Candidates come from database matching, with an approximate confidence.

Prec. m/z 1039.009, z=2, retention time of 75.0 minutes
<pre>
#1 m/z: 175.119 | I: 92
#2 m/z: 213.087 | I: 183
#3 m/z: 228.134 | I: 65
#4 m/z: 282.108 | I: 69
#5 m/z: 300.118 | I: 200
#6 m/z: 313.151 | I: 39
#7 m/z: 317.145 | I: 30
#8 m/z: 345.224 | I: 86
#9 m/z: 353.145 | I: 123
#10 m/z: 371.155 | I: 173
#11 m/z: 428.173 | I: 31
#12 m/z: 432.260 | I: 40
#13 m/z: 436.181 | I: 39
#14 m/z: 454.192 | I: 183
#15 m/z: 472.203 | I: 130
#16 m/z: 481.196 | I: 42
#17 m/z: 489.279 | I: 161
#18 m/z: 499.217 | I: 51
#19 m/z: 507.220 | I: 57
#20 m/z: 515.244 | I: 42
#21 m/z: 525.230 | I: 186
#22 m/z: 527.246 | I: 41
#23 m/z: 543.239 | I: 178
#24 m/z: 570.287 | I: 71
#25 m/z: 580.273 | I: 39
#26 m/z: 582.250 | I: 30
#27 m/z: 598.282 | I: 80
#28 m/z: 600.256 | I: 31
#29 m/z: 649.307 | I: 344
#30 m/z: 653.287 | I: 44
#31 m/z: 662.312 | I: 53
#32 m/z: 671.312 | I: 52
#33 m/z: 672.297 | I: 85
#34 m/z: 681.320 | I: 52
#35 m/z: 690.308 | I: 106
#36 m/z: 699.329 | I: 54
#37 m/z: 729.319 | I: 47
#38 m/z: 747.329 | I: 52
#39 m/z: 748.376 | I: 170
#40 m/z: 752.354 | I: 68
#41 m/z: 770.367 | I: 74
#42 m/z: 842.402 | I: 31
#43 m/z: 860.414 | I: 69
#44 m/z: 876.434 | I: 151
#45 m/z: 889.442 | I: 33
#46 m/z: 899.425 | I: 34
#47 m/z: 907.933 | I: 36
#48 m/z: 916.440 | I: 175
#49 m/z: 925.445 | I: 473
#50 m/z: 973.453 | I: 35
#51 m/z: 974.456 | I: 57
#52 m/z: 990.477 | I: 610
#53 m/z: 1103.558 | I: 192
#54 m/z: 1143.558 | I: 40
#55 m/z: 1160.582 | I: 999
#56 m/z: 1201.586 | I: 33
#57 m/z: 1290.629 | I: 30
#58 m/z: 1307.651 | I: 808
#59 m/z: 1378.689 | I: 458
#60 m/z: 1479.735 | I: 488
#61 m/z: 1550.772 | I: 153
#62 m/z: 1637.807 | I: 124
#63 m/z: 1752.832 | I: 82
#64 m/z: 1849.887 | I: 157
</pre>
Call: AGVPDSATAFGINQVC[+57.0215]GSGLR (99%)
Modifications: carbamidomethylation on C16 | Formula: C87H141N27O30S | Monoisotopic mass: 2076.0058 Da | Intensity explained: 83% | Bonds covered: 17 of 20 | Protein match: Beta-ketothiolase (EHO51_03030, A0A3G8M3U8) | Location: 73-93 | Stretches of unproven order: A1-V3, G19-L20
Fragment matches:
<pre>
#1 m/z: 175.119 | I: 92 [y1]
#2 m/z: 213.087 | I: 183 [int PD]
#3 m/z: 228.134 | I: 65 [b3]
#4 m/z: 282.108 | I: 69 [int PDS-H2O]
#5 m/z: 300.118 | I: 200 [int PDS]
#6 m/z: 313.151 | I: 39 [none]
#7 m/z: 317.145 | I: 30 [none]
#8 m/z: 345.224 | I: 86 [y3]
#9 m/z: 353.145 | I: 123 [none]
#10 m/z: 371.155 | I: 173 [int PDSA]
#11 m/z: 428.173 | I: 31 [none]
#12 m/z: 432.260 | I: 40 [y4]
#13 m/z: 436.181 | I: 39 [none]
#14 m/z: 454.192 | I: 183 [none]
#15 m/z: 472.203 | I: 130 [int PDSAT]
#16 m/z: 481.196 | I: 42 [none]
#17 m/z: 489.279 | I: 161 [y5]
#18 m/z: 499.217 | I: 51 [none]
#19 m/z: 507.220 | I: 57 [none]
#20 m/z: 515.244 | I: 42 [none]
#21 m/z: 525.230 | I: 186 [none]
#22 m/z: 527.246 | I: 41 [b6]
#23 m/z: 543.239 | I: 178 [int PDSATA]
#24 m/z: 570.287 | I: 71 [a7]
#25 m/z: 580.273 | I: 39 [b7-H2O]
#26 m/z: 582.250 | I: 30 [none]
#27 m/z: 598.282 | I: 80 [b7]
#28 m/z: 600.256 | I: 31 [none]
#29 m/z: 649.307 | I: 344 [y6]
#30 m/z: 653.287 | I: 44 [none]
#31 m/z: 662.312 | I: 53 [none]
#32 m/z: 671.312 | I: 52 [none]
#33 m/z: 672.297 | I: 85 [none]
#34 m/z: 681.320 | I: 52 [b8-H2O]
#35 m/z: 690.308 | I: 106 [none]
#36 m/z: 699.329 | I: 54 [b8]
#37 m/z: 729.319 | I: 47 [none]
#38 m/z: 747.329 | I: 52 [none]
#39 m/z: 748.376 | I: 170 [y7]
#40 m/z: 752.354 | I: 68 [b9-H2O]
#41 m/z: 770.367 | I: 74 [b9]
#42 m/z: 842.402 | I: 31 [none]
#43 m/z: 860.414 | I: 69 [none]
#44 m/z: 876.434 | I: 151 [y8]
#45 m/z: 889.442 | I: 33 [none]
#46 m/z: 899.425 | I: 34 [b10-H2O]
#47 m/z: 907.933 | I: 36 [none]
#48 m/z: 916.440 | I: 175 [y18-H2O++]
#49 m/z: 925.445 | I: 473 [y18++]
#50 m/z: 973.453 | I: 35 [y9-NH3]
#51 m/z: 974.456 | I: 57 [b11]
#52 m/z: 990.477 | I: 610 [y9]
#53 m/z: 1103.558 | I: 192 [y10]
#54 m/z: 1143.558 | I: 40 [y11-NH3]
#55 m/z: 1160.582 | I: 999 [y11]
#56 m/z: 1201.586 | I: 33 [b13]
#57 m/z: 1290.629 | I: 30 [y12-NH3]
#58 m/z: 1307.651 | I: 808 [y12]
#59 m/z: 1378.689 | I: 458 [y13]
#60 m/z: 1479.735 | I: 488 [y14]
#61 m/z: 1550.772 | I: 153 [y15]
#62 m/z: 1637.807 | I: 124 [y16]
#63 m/z: 1752.832 | I: 82 [y17]
#64 m/z: 1849.887 | I: 157 [y18]
</pre>

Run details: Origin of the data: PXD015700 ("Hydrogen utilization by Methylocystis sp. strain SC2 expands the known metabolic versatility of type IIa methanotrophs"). The biological material was derived from Methylocystis hydrogenophila. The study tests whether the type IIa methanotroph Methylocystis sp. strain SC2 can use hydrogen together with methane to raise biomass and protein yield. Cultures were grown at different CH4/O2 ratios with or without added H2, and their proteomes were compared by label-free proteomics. The sample: strain: SC2; material: cells. The proteins had been digested by trypsin. Run on Q Exactive.